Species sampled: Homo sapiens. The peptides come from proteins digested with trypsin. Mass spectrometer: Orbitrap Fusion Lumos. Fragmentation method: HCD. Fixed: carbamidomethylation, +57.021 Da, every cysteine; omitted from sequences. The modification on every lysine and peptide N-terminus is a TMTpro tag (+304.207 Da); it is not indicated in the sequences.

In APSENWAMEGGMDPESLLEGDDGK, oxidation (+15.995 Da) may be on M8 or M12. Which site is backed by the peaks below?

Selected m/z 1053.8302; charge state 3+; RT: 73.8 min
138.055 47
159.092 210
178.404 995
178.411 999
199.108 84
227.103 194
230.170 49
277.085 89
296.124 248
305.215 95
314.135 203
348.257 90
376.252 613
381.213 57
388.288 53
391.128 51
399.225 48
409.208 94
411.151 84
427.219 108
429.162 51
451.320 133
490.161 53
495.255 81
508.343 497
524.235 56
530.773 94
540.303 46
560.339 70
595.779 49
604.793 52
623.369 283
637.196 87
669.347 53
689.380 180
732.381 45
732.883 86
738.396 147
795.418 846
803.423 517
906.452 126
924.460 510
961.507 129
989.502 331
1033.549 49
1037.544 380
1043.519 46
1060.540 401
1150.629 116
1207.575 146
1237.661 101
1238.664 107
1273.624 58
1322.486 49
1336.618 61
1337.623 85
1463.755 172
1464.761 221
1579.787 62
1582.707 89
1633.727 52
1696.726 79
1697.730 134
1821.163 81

Evidence: b8+ at 1207.575 and b9+ at 1336.618. Fits M8. Does not fit M12. The location is M8: APSENWAM[Oxidation]EGGMDPESLLEGDDGK.

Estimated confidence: 0.99
Fragment annotation:
795.418: y5+
376.252: b1+
803.423: b5+
924.460: y6+
508.343: y2+
1060.540: b7+
1037.544: y7+
989.502: b6+
623.369: y3+
296.124: PSE-H2O internal
1464.761: y11+ 13C
159.092: imm. W
314.135: PSE internal
227.103: PE internal
689.380: b4+
1463.755: y11+
738.396: y4+
1207.575: b8+
1697.730: b13+ 13C
451.320: y1+
961.507: a6+
906.452: y6-H2O+
1150.629: y8+
427.219: PESL internal
1238.664: y9+ 13C
1237.661: y9+
305.215: whole tag
348.257: a1+
277.085: M[Oxidation]E internal
1337.623: b9+ 13C
199.108: PE-CO internal
1696.726: b13+
560.339: b3+
1336.618: b9+
669.347: PESLLE internal
429.162: DPES internal
391.128: M[Oxidation]EGG internal
1043.519: b7-NH3+
540.303: PESLL internal
732.381: y11++